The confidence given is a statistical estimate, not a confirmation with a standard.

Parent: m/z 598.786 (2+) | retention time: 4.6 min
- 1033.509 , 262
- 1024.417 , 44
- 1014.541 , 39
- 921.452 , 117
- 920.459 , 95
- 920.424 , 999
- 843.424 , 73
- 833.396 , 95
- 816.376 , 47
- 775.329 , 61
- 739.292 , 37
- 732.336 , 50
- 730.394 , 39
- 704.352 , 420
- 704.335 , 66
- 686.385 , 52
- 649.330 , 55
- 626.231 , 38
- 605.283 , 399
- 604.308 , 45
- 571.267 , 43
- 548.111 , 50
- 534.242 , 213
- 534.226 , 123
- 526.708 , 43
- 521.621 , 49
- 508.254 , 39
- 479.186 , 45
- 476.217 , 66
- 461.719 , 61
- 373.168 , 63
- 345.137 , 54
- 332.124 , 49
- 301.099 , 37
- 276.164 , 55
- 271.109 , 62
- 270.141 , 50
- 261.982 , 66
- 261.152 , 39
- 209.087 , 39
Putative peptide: YLSEVASGENK
Assignment confidence: 99%
Mods: none
Calculated monoisotopic mass: 1195.5721 Da
Explained intensity: 61%
Protein match: 14-3-3 protein beta/alpha (Ywhab, Q9CQV8)
Protein positions: 130-140
Order taken from the database: S7-E9, N10-K11
Peak labels: 261.15 -> y2, 534.24 -> y5, 605.28 -> y6, 704.35 -> y7, 833.40 -> y8, 920.42 -> y9, 1033.51 -> y10, 373.17 -> y3-17, 816.38 -> y8-17, 508.25 -> y10-18(2+), 345.14 -> int ASGE

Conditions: Organism of origin: Mus musculus. Digestion enzyme: trypsin. The peptides were measured on timsTOF Pro.